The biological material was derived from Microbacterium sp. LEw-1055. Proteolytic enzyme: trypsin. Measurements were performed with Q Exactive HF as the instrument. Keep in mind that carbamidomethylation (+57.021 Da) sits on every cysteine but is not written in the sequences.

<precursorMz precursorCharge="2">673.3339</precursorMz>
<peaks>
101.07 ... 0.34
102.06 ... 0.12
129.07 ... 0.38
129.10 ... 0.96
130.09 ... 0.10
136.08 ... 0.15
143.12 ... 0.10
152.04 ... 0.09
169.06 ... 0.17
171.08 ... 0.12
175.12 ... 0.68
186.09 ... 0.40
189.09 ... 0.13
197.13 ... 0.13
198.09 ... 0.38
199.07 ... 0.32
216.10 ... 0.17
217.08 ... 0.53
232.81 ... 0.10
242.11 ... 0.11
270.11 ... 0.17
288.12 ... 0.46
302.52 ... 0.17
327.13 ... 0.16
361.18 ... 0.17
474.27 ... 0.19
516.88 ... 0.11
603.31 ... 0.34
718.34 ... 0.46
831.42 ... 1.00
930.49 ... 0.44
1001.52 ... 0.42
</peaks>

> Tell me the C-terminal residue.
Arginine, R.

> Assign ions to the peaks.
101.07: a2 | 102.06: imm E | 129.07: b2 | 175.12: y1 | 189.09: SE-CO internal | 198.09: b3-H2O | 199.07: SE-H2O internal | 216.10: b3 | 217.08: SE internal | 270.11: ASE-H2O internal | 288.12: ASE internal | 327.13: b4-H2O | 361.18: y3 | 474.27: y4 | 603.31: y5 | 718.34: y6 | 831.42: y7 | 930.49: y8 | 1001.52: y9

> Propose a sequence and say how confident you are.
1) GASEAVLDEIGER (0.99)

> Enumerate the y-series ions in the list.
y1, y3, y4, y5, y6, y7, y8 and y9.

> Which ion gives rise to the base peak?
m/z 831.42 is labelled y7, which refers to the last 7 residues (LDEIGER), charge 1+.